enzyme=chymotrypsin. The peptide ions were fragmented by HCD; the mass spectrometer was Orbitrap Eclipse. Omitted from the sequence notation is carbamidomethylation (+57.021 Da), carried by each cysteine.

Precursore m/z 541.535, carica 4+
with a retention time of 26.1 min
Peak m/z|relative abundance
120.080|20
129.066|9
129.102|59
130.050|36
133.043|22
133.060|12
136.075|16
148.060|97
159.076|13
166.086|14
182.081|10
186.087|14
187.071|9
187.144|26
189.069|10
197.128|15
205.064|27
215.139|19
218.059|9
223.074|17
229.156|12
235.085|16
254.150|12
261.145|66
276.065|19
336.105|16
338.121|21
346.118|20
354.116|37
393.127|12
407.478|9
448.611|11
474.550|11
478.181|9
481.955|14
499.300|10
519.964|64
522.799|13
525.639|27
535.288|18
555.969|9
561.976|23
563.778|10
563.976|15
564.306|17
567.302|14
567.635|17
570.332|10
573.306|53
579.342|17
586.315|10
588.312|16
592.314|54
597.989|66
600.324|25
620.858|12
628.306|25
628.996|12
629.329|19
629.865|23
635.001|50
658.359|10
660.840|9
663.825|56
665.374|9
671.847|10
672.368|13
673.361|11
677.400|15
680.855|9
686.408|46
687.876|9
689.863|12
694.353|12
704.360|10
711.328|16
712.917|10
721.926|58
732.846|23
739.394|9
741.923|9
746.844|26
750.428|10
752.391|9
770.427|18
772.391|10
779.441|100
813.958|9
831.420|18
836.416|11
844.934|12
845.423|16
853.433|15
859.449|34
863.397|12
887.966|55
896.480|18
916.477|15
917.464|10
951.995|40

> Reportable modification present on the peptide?
No, nothing to report.

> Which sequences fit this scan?
GSRNGKTSKKITIADCGQLE (firm)

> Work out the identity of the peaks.
148.06: y1; 261.15: y2; 600.32: b6; 522.80: b10++; 579.34: b11++; 629.87: b12++; 686.41: b13++; 721.93: b14++; 779.44: b15++; 519.96: b15+++; 859.45: b16++; 573.31: b16+++; 887.97: b17++; 592.31: b17+++; 952.00: b18++; 635.00: b18+++; 130.05: y1-H2O; 570.33: b11-H2O++; 620.86: b12-H2O++; 677.40: b13-H2O++; 712.92: b14-H2O++; 770.43: b15-H2O++; 159.08: int AD-CO; 186.09: int GQ; 187.07: int AD; 187.14: int IT-CO; 197.13: int IT-H2O; 215.14: int IT; 218.06: int CG; 276.07: int DC; 346.12: int CGQ; 133.04: Imm-C(cam)

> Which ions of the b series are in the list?
b6, b10, b11, b12, b13, b14, b15, b16, b17 and b18.

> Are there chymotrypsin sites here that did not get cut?
n = 1; after L19.